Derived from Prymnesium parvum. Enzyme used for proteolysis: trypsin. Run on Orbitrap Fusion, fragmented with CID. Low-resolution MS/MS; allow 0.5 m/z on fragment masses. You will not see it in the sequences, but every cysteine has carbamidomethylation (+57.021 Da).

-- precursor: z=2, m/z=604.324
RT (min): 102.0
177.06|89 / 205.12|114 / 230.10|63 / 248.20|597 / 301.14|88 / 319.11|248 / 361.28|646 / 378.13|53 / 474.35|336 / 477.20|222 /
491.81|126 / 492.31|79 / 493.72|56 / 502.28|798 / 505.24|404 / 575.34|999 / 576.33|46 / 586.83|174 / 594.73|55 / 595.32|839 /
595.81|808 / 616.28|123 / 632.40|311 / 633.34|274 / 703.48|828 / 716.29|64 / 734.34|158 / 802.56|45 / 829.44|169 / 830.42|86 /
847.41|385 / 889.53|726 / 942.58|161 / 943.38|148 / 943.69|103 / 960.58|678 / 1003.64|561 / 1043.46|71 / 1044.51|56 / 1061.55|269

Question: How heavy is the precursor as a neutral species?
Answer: In daltons, 1206.633, from (m/z − 1.00728) × 2.

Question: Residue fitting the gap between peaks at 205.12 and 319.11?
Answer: That is a gap of 113.99, so it matches asparagine (N) (residue mass 114.04).

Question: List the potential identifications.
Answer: GFNWQTLITK
Certainty: very high

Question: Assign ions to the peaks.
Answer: a2 = 177.06, b2 = 205.12, y2-H2O = 230.10, y2 = 248.20, b3-H2O = 301.14, b3 = 319.11, y3 = 361.28, y4 = 474.35, a4 = 477.20, y8++ = 502.28, b4 = 505.24, y5 = 575.34, y5 iso1 = 576.33, p-H2O++ = 595.32, b5-NH3 = 616.28, b5 = 633.34, y6 = 703.48, b6-H2O = 716.29, b6 = 734.34, b7-H2O = 829.44, b7 = 847.41, y7 = 889.53, b8-H2O = 942.58, b8 = 960.58, y8 = 1003.64, b9-H2O = 1043.46, b9 = 1061.55

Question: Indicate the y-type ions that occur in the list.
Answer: y2, y3, y4, y5, y6, y7 and y8.